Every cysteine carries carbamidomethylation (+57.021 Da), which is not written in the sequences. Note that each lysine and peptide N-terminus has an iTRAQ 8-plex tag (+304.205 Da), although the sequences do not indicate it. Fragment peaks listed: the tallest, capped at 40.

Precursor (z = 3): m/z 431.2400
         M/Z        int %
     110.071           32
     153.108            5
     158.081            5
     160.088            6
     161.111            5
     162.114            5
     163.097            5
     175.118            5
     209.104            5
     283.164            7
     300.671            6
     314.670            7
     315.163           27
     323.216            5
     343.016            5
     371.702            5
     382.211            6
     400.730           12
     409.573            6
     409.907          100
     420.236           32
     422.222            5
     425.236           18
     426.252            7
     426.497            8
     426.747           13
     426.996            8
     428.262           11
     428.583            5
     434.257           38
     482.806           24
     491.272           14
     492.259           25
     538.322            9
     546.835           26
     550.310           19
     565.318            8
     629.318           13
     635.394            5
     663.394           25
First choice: SGTLHGLM[Oxidation]R
Assignment confidence: 98%
Other candidates: none found
Formula: C47[13C]7H94N17[15N]O16S
Calculated monoisotopic mass: 1290.7021 Da
Error: -3.0 ppm
Bonds covered: 5 of 8
Protein match: threonine--tRNA ligase (PHATR_33493, B5Y5F7)
Position in protein: 397-405
Taxon: Phaeodactylum tricornutum
Residues the ladder does not order: S1-G2, G6-M8
Fragment matches:
409.907: precursor-CH4SO+++
110.071: imm H
420.236: b6-H2O++
315.163: y5++
492.259: y4
663.394: b4
550.310: b3
425.236: precursor-H2O+++
629.318: y5
400.730: b5++
428.262: y4-CH4SO
565.318: y5-CH4SO
283.164: y5-CH4SO++
175.118: y1
422.222: y7++
371.702: y6++

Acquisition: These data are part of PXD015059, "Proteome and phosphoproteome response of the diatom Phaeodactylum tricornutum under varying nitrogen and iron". The origin of the sample is Phaeodactylum tricornutum. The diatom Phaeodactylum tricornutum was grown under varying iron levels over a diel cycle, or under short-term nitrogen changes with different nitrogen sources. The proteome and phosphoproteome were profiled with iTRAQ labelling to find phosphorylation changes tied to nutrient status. Trypsin digestion, iTRAQ 8-plex labelling, fractionation, IMAC phosphopeptide enrichment for phospho runs, LC-MS/MS on LTQ Orbitrap Velos or Velos Pro. Conditions of this sample: material: cells. Proteins were digested with trypsin. The mass spectrometer was LTQ Orbitrap Velos.